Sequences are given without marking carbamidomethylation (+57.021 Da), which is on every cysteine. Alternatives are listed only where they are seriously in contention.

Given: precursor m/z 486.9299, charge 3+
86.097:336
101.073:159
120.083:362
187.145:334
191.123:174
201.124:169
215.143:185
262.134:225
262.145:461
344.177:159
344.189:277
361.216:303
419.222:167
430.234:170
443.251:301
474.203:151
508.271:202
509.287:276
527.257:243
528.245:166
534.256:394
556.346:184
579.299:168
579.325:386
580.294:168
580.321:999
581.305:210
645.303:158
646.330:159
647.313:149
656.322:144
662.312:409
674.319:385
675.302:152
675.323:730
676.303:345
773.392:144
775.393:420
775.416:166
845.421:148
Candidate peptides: {"TIEVLQLQDQGSK": "99%"}
Modified residues: none
Chemical formula: C62H107N17O23
Theoretical neutral mass: 1457.7726 Da
Backbone bonds with an ion: 7 of 12
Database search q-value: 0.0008
Organism: Homo sapiens
Neutral mass: 1457.768 Da
Order not shown by the fragments: T1-I2, L5-Q6, Q10-K13
Assignments:
y4 419.222
y5 +D 534.256
y6 +Q 662.312
y7 +L 775.393
b2 +TI 215.143
b3 +E 344.177
b4 +V 443.251
a2 187.145
Imm-L/I 86.097

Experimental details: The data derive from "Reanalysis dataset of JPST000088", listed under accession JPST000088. Derived from Homo sapiens. Raw data were re-searched with three search engines and a combined score under target-decoy FDR control. Runs are repeated analyses of the same fibroblast line, with no experimental groups. Cleaved with trypsin. Note that the instrument was TripleTOF 5600.